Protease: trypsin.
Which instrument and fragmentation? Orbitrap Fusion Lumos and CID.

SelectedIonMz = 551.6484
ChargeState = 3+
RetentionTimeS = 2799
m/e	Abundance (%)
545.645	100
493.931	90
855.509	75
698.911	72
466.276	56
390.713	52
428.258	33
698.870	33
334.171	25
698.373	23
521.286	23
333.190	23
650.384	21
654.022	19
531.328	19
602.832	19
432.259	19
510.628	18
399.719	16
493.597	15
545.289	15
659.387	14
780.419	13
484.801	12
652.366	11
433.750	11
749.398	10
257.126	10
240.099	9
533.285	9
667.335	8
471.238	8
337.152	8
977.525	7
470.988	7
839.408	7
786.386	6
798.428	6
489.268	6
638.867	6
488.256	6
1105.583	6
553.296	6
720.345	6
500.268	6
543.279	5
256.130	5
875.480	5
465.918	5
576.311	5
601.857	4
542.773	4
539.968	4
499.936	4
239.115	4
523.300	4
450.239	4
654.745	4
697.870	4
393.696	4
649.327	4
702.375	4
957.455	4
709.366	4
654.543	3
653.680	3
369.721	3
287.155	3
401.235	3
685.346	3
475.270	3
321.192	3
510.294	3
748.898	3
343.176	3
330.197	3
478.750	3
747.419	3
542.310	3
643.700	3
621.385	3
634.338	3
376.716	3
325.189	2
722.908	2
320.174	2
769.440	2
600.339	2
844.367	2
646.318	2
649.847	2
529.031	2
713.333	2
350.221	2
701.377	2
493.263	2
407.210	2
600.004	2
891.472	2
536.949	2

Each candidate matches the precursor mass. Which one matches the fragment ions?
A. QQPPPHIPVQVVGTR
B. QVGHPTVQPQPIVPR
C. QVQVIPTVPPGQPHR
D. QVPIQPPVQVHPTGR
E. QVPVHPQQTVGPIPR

A, namely QQPPPHIPVQVVGTR.

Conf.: secure, 99%
Annotated peaks:
239.12,b2-H2O
240.10,b2-NH3
257.13,b2
321.19,y6-H2O 2+
325.19,internal PVQ
330.20,y6 2+
333.19,y3
334.17,b6-H2O 2+
337.15,b3-NH3
343.18,b6 2+
390.71,b7-H2O 2+
399.72,b7 2+
428.26,y8 2+
432.26,y4
466.28,y13 3+
484.80,y9 2+
489.27,b9-NH3 2+
531.33,y5
542.31,internal PPPHI
545.65,precursor-H2O 3+
553.30,b10-NH3 2+
601.86,y11 2+
602.83,b11-NH3 2+
650.38,y12 2+
652.37,b12-NH3 2+
659.39,y6
667.34,b6-H2O
685.35,b6
698.91,y13 2+
780.42,b7-H2O
798.43,b7
855.51,y8
977.53,b9-NH3
1105.58,b10-NH3